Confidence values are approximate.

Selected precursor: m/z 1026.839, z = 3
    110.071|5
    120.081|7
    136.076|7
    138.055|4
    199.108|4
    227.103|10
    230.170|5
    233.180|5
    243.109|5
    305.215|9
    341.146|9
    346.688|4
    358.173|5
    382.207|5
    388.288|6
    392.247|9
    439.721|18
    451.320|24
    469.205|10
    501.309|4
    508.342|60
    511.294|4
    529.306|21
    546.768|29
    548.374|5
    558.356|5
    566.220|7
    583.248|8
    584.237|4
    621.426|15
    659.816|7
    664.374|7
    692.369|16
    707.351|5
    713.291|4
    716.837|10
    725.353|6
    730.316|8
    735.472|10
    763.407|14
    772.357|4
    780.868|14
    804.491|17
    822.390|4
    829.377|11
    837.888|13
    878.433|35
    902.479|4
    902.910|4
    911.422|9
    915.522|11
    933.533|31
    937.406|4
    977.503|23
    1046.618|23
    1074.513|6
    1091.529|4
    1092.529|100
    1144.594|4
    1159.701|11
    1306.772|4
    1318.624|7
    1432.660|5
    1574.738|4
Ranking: {"(tmtpro)-SHYADVDPENQNFLLES(ph)NLGK(tmtpro)": "very high"}
Modifications: a TMTpro tag on the N-terminus, phosphorylation on S17 and a TMTpro tag on K21; Molecular formula: C120[13C]14H207N30[15N]4O46P; Calculated mass: 3077.4992 Da; Backbone bonds with an ion: 17 of 20; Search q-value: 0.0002; Protein match: Sodium-coupled neutral amino acid symporter 2 (SLC38A2, Q96QD8); Taxon: Homo sapiens; Measured neutral mass: 3077.495 Da
Peak identities: 451.32 -> y1; 508.34 -> y2; 621.43 -> y3; 735.47 -> y4; 1144.59 -> y7; 392.25 -> b1; 529.31 -> b2; 692.37 -> b3; 346.69 -> b3 2+; 763.41 -> b4; 382.21 -> b4 2+; 878.43 -> b5; 439.72 -> b5 2+; 977.50 -> b6; 1092.53 -> b7; 546.77 -> b7 2+; 1318.62 -> b9; 659.82 -> b9 2+; 1432.66 -> b10; 716.84 -> b10 2+; 780.87 -> b11 2+; 837.89 -> b12 2+; 911.42 -> b13 2+; 804.49 -> y5-H3PO4; 933.53 -> y6-H3PO4; 1046.62 -> y7-H3PO4; 1159.70 -> y8-H3PO4; 1306.77 -> y9-H3PO4; 511.29 -> b2-H2O; 1074.51 -> b7-H2O; 772.36 -> b11-NH3 2+; 829.38 -> b12-NH3 2+; 902.91 -> b13-NH3 2+; 501.31 -> a2; 664.37 -> a3; 199.11 -> PE-CO internal; 227.10 -> PE internal; 243.11 -> NQ internal; 341.15 -> PEN internal; 469.21 -> PENQ internal; 583.25 -> PENQN internal; 730.32 -> PENQNF internal; 110.07 -> imm. H; 120.08 -> imm. F; 136.08 -> imm. Y; 305.22 -> tag ion

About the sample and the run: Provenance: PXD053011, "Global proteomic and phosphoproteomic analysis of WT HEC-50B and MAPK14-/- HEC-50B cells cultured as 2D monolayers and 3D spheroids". The sample under study is from Homo sapiens. Conditions of this sample: strain: HEC-50B; material: cells; time: 12 days culture; extract: phosphopeptides (Fe-NTA enrichment); mixed conditions: wild type and MAPK14 knockout, 2D monolayer and 3D spheroid; fraction: 3. The digestion used trypsin. Peptides were fragmented with HCD and the spectra were recorded on Orbitrap Exploris 480.